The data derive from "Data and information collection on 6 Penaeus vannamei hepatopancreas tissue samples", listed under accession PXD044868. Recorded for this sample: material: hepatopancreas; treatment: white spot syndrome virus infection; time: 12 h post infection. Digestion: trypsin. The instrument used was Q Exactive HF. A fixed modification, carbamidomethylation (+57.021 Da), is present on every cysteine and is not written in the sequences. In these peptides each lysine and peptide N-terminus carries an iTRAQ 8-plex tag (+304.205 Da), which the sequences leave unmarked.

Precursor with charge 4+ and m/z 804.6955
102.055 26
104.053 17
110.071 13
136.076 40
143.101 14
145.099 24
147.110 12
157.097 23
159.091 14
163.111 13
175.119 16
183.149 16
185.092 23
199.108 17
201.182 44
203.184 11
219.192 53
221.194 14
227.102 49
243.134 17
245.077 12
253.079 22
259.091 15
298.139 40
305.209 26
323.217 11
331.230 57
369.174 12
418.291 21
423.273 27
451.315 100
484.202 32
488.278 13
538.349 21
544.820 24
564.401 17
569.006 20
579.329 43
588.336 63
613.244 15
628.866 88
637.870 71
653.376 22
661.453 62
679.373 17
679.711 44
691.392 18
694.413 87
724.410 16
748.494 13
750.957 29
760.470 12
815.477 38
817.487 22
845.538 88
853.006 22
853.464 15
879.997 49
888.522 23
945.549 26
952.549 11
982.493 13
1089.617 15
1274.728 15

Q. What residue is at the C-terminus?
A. Lysine, symbol K.

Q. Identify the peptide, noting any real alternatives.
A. {"RELSNALSVILEEPEAADEPSPLK": "high"}

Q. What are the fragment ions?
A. 102.06 [imm. E], 157.10 [PS-CO internal], 185.09 [PS internal], 199.11 [EP-CO internal], 227.10 [EP internal], 243.13 [EL internal], 245.08 [DE internal], 259.09 [EE internal], 298.14 [PEA internal], 331.23 [y3^2], 369.17 [PEAA internal], 423.27 [y5^2], 451.32 [y1], 484.20 [PEAAD internal], 488.28 [b6^2], 544.82 [b7^2], 564.40 [y2], 579.33 [b8-H2O^2], 588.34 [b8^2], 613.24 [PEAADE internal], 628.87 [b9-H2O^2], 637.87 [b9^2], 661.45 [y3], 694.41 [b10^2], 750.96 [b11^2], 815.48 [b12^2], 845.54 [y5], 880.00 [b13^2], 1274.73 [b9]

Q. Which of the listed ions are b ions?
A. b6, b7, b8, b9, b10, b11, b12 and b13.

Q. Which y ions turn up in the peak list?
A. y1, y2, y3 and y5.